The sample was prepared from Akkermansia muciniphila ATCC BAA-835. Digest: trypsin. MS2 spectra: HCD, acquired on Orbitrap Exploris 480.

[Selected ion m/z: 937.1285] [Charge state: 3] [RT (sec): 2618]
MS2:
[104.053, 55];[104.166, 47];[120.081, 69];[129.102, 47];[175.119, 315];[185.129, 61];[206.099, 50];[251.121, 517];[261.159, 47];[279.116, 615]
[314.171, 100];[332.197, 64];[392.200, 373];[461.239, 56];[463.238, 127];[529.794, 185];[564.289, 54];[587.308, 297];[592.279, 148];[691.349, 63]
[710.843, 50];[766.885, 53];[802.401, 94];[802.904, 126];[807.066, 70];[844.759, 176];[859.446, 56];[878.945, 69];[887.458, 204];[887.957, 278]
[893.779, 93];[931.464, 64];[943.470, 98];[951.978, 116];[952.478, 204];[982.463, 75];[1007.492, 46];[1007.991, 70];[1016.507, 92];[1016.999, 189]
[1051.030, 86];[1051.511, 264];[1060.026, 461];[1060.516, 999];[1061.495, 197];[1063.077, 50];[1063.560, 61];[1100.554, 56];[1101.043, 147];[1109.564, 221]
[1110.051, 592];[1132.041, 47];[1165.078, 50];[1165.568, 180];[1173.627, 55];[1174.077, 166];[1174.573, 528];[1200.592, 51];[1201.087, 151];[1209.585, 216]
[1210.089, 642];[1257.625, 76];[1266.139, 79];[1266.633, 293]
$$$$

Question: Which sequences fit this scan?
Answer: MFLAEVSEEGLALMDDQTAREAARR, 0.99

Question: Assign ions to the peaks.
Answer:
- 279.116: b2
- 251.121: a2
- 1060.026: y19++
- 392.200: b3
- 175.119: y1
- 587.308: y10++
- 887.957: y16++ 13C
- 1051.511: y19-NH3++
- 1209.585: y22++
- 952.478: y17++ 13C
- 887.458: y16++
- 529.794: y9++
- 1165.568: y21-NH3++
- 1174.077: y21++
- 1201.087: y22-NH3++
- 592.279: b5
- 1101.043: y20-NH3++
- 463.238: b4
- 802.904: y14++ 13C
- 951.978: y17++
- 314.171: internal-LAE
- 943.470: y17-NH3++
- 802.401: y14++
- 1016.507: y18++
- 1266.139: y23++
- 1257.625: y23-NH3++
- 1007.991: y18-NH3++
- 878.945: y16-NH3++
- 120.081: imm F
- 332.197: internal-FLA
- 691.349: b6
- 185.129: internal-LA
- 1100.554: y20-H2O++
- 461.239: internal-FLAE
- 104.053: imm M
- 564.289: a5
- 766.885: y13++
- 1200.592: y22-H2O++
- 1165.078: y21-H2O++
- 261.159: internal-FL
- 1007.492: y18-H2O++

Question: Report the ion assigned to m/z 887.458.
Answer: Peak at m/z 887.458, assigned y16++: the last 16 residues (GLALMDDQTAREAARR), charge 2+.